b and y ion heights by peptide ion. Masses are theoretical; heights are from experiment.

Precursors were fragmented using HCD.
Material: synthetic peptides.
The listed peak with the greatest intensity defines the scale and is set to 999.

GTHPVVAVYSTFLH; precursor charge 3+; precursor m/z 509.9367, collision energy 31
156.077	609 [y1]
159.076	40 [b2]
269.161	230 [y2]
296.135	180 [b3]
302.658	20 [y5++]
331.685	70 [b7++]
384.190	60 [y6++]
393.188	30 [b4]
416.229	160 [y3]
492.257	140 [b5]
517.277	290 [y4]
591.325	310 [b6]
604.309	619 [y5]
662.362	999 [b7]
761.430	599 [b8]
767.372	410 [y6]
866.441	40 [y7]
924.494	40 [b9]

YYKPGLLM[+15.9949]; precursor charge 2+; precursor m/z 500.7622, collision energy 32
166.053	999 [y1]
279.137	290 [y2]
327.134	80 [b2]
392.221	20 [y3]
449.243	30 [y4]
546.296	659 [y5]
674.391	669 [y6]
722.387	190 [b6]
835.471	100 [b7]
837.454	280 [y7]

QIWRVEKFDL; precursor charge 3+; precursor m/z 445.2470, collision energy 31
242.150	410 [b2]
470.772	20 [b7++]
522.292	70 [y4]
544.306	150 [b8++]
546.795	999 [y8++]
584.330	20 [b4]
601.819	220 [b9++]
683.399	20 [b5]
940.536	110 [b7]

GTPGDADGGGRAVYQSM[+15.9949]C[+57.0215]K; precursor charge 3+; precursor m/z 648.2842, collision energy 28
159.076	133 [b2]
665.306	400 [y12++]
722.819	266 [y13++]
758.338	266 [y14++]
815.851	266 [y15++]
844.362	599 [y16++]
892.888	999 [y17++]

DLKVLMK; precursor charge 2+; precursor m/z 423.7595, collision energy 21
147.113	190 [y1]
229.118	110 [b2]
278.153	70 [y2]
309.704	90 [y5++]
357.213	20 [b3]
366.246	999 [y6++]
391.237	60 [y3]
456.282	60 [b4]
490.306	200 [y4]
569.366	110 [b5]
618.401	440 [y5]
700.406	130 [b6]

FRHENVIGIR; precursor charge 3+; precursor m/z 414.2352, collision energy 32
175.119	280 [y1]
221.121	70 [b3++]
229.658	10 [y4++]
285.643	190 [b4++]
288.203	30 [y2]
304.177	160 [b2]
342.664	859 [b5++]
345.224	999 [y3]
392.198	90 [b6++]
441.236	220 [b3]
458.309	789 [y4]
547.315	30 [y9++]
557.377	150 [y5]
570.278	150 [b4]
671.420	90 [y6]
684.321	360 [b5]
783.390	90 [b6]
800.462	20 [y7]

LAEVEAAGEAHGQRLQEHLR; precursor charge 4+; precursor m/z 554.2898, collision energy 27
185.128	150 [b2]
314.171	70 [b3]
413.239	10 [b4]
448.913	20 [y11+++]
510.934	40 [y13+++]
534.613	70 [y14+++]
539.762	40 [b11++]
542.282	20 [b5]
554.285	999 [b16+++]
558.292	140 [y15+++]
568.818	50 [y9++]
601.307	200 [y16+++]
634.329	200 [y17+++]
637.347	40 [y10++]
672.866	40 [y11++]
677.344	200 [y18+++]
701.023	150 [y19+++]
737.387	30 [y12++]
765.898	150 [y13++]
766.894	40 [b15++]
801.416	120 [y14++]
836.935	120 [y15++]
901.456	130 [y16++]
950.990	20 [y17++]

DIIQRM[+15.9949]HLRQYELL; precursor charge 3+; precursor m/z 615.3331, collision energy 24
132.102	330 [y1]
229.118	60 [b2]
245.186	190 [y2]
455.732	30 [b7++]
512.274	10 [b8++]
590.324	10 [b9++]
654.354	30 [b10++]
687.869	30 [y10++]
735.885	60 [b11++]
751.898	70 [y11++]
800.407	999 [b12++]
808.440	170 [y12++]
821.452	20 [y6]
856.949	699 [b13++]
934.536	10 [y7]

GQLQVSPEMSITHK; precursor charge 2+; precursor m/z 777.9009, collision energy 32
147.113	180 [y1]
186.087	749 [b2]
284.172	220 [y2]
299.171	210 [b3]
385.219	340 [y3]
427.230	40 [b4]
471.739	60 [y8++]
498.303	70 [y4]
526.298	110 [b5]
585.336	130 [y5]
685.361	60 [y12++]
716.376	120 [y6]
845.419	90 [y7]
942.471	739 [y8]
1029.503	999 [y9]
1128.572	669 [y10]
1256.630	150 [y11]
1369.714	110 [y12]